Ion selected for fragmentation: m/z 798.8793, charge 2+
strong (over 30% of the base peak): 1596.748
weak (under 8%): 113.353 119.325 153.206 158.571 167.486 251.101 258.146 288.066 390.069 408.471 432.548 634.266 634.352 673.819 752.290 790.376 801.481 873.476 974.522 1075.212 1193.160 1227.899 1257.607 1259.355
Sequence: YSGEDATDQKNLQK
ID confidence: 0.60
Alternative assignments: anything else (confidence 0.40)
Measured neutral mass: 1595.744 Da
Marked peaks:
- 873.476: y7
- 974.522: y8
- 673.819: y12++
- 251.101: b2
- 258.146: y2-NH3
- 790.376: p-NH3++
- 1596.748: p

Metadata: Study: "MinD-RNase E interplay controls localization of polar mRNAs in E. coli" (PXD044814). The material is from Escherichia coli. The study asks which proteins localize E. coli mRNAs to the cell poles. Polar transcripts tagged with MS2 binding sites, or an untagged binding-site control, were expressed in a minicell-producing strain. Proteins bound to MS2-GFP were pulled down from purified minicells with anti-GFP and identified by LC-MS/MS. Experimental condition: strain: chi1488 (minicell-producing); material: minicells (cell poles); extract: anti-GFP pull-down of MS2-GFP-bound RNA, on-bead tryptic digest. Digestion: trypsin. The mass spectrometer used for acquisition was Q Exactive Plus. Note that fragments of known charge are reported as if singly charged.